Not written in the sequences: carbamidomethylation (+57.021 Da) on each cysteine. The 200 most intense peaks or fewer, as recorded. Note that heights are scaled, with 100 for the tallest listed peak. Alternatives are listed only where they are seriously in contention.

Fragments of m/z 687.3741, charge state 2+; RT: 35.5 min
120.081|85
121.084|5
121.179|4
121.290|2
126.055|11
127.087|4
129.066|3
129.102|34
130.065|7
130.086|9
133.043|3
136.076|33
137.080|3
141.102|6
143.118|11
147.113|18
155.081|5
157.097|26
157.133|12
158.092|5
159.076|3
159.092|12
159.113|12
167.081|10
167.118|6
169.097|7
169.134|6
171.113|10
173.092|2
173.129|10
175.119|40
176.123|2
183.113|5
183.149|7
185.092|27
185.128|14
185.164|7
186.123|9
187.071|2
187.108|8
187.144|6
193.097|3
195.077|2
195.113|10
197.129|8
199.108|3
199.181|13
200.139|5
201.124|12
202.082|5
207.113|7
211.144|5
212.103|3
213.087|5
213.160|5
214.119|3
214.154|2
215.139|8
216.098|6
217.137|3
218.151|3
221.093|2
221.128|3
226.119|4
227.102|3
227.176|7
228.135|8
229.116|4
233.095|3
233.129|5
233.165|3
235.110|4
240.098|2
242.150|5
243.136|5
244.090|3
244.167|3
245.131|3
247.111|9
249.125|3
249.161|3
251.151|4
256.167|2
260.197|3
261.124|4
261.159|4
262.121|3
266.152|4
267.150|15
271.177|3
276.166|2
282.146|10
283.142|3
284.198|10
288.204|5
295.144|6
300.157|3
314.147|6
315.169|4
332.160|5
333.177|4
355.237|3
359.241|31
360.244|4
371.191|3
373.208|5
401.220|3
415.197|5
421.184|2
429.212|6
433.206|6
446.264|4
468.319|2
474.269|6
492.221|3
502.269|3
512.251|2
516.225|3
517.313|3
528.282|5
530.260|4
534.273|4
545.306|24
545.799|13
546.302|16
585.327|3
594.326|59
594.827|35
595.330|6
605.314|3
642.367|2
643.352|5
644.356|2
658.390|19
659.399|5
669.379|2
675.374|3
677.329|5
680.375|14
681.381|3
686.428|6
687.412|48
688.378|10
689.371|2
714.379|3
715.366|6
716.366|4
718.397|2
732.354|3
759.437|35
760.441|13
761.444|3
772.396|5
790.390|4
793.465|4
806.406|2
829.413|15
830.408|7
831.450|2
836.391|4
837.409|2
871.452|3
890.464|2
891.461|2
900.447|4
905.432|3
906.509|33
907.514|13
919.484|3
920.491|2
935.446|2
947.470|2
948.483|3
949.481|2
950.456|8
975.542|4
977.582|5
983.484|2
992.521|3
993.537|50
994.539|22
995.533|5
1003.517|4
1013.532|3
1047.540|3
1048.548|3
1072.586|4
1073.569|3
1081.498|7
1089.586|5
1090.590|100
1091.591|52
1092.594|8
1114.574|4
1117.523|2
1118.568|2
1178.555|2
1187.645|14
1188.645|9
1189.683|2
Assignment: VSPPSFTIADAIR (prob. 0.99)
Modifications: none
Precursor error: -1.0 ppm
Bonds covered: 11 of 12
Residues whose order the peaks leave open: V1-S2
Ions assigned: 175.119 = y1, 288.204 = y2, 359.241 = y3, 474.269 = y4, 545.306 = y5, 658.390 = y6, 759.437 = y7, 906.509 = y8, 993.537 = y9, 1090.590 = y10, 545.799 = y10 2+, 1187.645 = y11, 594.326 = y11 2+, 187.108 = b2, 158.092 = y1-NH3, 271.177 = y2-NH3, 528.282 = y5-NH3, 1072.586 = y10-H2O, 1073.569 = y10-NH3, 585.327 = y11-H2O 2+, 169.097 = b2-H2O, 266.152 = b3-H2O, 159.113 = a2, 256.167 = a3, 157.097 = int SP-CO, 157.133 = int IA-CO, 159.076 = int AD-CO, 167.081 = int SP-H2O, 167.118 = int PP-CO, 185.092 = int SP, 185.128 = int IA, 187.071 = int AD, 187.144 = int TI-CO, 195.113 = int PP, 197.129 = int TI-H2O, 207.113 = int SF-CO, 215.139 = int TI, 221.128 = int FT-CO, 235.110 = int SF, 249.125 = int FT, 282.146 = int SPP, 300.157 = int IAD, 332.160 = int PSF, 371.191 = int IADA, 429.212 = int PPSF, 433.206 = int PSFT, 530.260 = int PPSFT, 120.081 = immonium F, 121.084 = immonium F M+1, 176.123 = y1 M+1, 360.244 = y3 M+1, 546.302 = y10 2+ M+1, 594.827 = y11 2+ M+1, 595.330 = y11 2+ M+2, 659.399 = y6 M+1, 760.441 = y7 M+1, 761.444 = y7 M+2, 907.514 = y8 M+1, 994.539 = y9 M+1, 1091.591 = y10 M+1, 1092.594 = y10 M+2, 1188.645 = y11 M+1

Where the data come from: The protein sample was treated with trypsin for digestion. Instrument = Q Exactive HF; fragmentation = HCD.